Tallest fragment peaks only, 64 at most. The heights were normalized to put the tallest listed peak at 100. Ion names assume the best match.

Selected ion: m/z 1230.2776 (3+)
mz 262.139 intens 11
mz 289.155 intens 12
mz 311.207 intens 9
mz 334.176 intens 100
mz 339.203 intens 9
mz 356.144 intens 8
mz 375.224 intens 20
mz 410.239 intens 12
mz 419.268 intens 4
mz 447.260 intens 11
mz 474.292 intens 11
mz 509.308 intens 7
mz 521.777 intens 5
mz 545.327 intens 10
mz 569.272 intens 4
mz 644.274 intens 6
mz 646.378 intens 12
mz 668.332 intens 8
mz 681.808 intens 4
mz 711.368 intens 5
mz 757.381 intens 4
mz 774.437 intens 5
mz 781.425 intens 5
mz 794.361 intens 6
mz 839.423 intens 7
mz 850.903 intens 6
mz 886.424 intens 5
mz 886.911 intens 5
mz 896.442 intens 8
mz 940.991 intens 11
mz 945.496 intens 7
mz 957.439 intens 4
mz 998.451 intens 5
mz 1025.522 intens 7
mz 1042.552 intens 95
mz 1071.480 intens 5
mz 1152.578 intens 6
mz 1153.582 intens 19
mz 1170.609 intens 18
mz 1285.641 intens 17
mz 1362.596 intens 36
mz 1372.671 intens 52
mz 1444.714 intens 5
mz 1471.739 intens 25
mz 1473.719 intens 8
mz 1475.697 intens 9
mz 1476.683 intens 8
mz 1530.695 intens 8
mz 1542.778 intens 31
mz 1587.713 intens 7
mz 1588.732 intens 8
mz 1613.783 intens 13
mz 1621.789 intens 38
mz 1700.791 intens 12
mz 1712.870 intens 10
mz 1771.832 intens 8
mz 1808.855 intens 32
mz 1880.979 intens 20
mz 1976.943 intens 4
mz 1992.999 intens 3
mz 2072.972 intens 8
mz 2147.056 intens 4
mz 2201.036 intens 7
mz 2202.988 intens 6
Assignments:
262.139 → y2+ +DK
375.224 → y3+ +L
474.292 → y4+ +V
545.327 → y5+ +A
646.378 → y6+ +T
774.437 → y7+ +Q
945.496 → y9+ +GN
1042.552 → y10+ +P
521.777 → y10++
1170.609 → y11+ +Q
1285.641 → y12+ +D
1372.671 → y13+ +S
1471.739 → y14+ +V
1542.778 → y15+ +A
1712.870 → y17+ +GI
1880.979 → y19+ +PA
940.991 → y19++
1621.789 → y30++
334.176 → b3+ +GYI
447.260 → b4+ +L
1808.855 → b15+
1976.943 → b17+ +PA
2147.056 → b19+ +GI
1025.522 → y10-NH3+
1153.582 → y11-NH3+
2201.036 → b20-NH3+
419.268 → a4+
339.203 → internal PAGI
356.144 → internal PEE
410.239 → internal PAGIA
509.308 → internal PAGIAV
569.272 → internal PGNQTA
Ranking:
1. GYILPEESYIHTNYQPAGIAVSDQPGNQTAVLDK: very strong, 99%
PTMs: none
Calculated monoisotopic mass: 3687.8057 Da
Precursor error: +1.4 ppm
Matched intensity: 72%
Bond coverage: 17 of 33
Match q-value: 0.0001
Protein match: DNA topoisomerase 2-binding protein 1 (Topbp1, Q6ZQF0)
Residues: 433-466
Species: Mus musculus

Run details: The biological source of the sample is Mus musculus. Conditions of this sample: material: nuclear extract; extract: GFP-trap immunoprecipitate. The proteins were cleaved with trypsin. How were the spectra acquired? On Q Exactive HF-X, using HCD.